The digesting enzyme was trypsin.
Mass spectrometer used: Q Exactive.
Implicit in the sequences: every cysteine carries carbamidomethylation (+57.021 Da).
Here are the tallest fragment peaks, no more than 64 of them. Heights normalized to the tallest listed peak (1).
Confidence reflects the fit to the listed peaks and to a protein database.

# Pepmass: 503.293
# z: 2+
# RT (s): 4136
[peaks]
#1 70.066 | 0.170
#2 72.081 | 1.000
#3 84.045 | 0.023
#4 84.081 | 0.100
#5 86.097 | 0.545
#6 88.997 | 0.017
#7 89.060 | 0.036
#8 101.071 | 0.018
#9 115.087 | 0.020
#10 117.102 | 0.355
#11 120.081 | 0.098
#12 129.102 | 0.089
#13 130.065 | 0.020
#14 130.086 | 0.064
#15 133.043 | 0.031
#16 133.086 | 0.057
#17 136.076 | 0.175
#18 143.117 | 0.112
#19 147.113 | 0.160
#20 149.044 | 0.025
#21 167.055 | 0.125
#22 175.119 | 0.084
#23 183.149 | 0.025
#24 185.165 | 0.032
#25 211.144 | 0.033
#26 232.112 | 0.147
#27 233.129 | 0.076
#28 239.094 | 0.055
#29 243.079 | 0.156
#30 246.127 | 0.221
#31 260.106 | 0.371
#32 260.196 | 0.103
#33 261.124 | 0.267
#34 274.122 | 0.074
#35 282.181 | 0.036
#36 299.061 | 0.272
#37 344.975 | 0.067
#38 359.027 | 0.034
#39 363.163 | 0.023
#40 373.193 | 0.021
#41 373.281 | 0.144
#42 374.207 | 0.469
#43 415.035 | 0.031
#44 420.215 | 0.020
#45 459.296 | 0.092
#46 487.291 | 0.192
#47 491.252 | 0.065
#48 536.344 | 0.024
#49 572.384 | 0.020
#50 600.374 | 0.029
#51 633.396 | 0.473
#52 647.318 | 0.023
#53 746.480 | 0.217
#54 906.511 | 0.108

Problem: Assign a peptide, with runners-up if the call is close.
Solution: {"VCLPYLLK": "very strong"}

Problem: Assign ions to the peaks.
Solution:
70.066 → imm. P
72.081 → imm. V
84.081 → imm. K-NH3
86.097 → imm. L/I
129.102 → y1-H2O
130.086 → y1-NH3
133.043 → imm. C(cam)
136.076 → imm. Y
147.113 → y1
183.149 → int LP-CO
211.144 → int LP
232.112 → a2
233.129 → int PY-CO
246.127 → int CL-CO
260.106 → b2
260.196 → y2
261.124 → int PY
274.122 → int CL
373.193 → b3
373.281 → y3
374.207 → int LPY
487.291 → int LPYL
536.344 → y4
633.396 → y5
746.480 → y6
906.511 → y7